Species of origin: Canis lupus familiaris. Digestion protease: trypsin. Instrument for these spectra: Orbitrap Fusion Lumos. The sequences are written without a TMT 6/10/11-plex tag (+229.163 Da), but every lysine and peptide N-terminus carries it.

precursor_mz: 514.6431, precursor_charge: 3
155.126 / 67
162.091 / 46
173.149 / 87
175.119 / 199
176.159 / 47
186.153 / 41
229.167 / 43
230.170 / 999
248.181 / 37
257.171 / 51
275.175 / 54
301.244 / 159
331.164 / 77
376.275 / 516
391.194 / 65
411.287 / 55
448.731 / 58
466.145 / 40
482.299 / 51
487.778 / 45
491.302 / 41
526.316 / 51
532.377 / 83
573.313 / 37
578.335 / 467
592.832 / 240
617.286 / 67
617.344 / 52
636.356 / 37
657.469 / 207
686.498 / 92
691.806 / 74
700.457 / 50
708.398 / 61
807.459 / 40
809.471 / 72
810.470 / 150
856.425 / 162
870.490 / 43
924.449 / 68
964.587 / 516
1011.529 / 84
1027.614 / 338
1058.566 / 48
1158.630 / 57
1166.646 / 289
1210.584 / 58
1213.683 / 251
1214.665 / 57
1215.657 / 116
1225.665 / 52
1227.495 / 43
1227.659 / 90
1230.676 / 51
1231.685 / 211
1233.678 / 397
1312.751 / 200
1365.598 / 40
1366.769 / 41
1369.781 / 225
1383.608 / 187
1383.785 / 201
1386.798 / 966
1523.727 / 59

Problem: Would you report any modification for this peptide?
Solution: No, there is none to report.

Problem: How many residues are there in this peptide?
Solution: A total of 7 residues.

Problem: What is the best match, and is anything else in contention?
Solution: VKYDSDK - very strong, 98%

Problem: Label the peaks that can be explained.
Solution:
  376.28 y1
  491.30 y2
  578.34 y3
  856.43 y5
  1213.68 y6
  686.50 b2
  964.59 b4
  526.32 b5 2+
  1166.65 b6
  301.24 a1
  636.36 int. KYD
  230.17 whole tag

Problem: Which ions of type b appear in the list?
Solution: b2, b4, b5 and b6.

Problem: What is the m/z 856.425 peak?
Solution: mz=856.425; ion=y5; description=the last 5 residues (YDSDK), charge 1+

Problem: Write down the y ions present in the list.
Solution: y1, y2, y3, y5 and y6.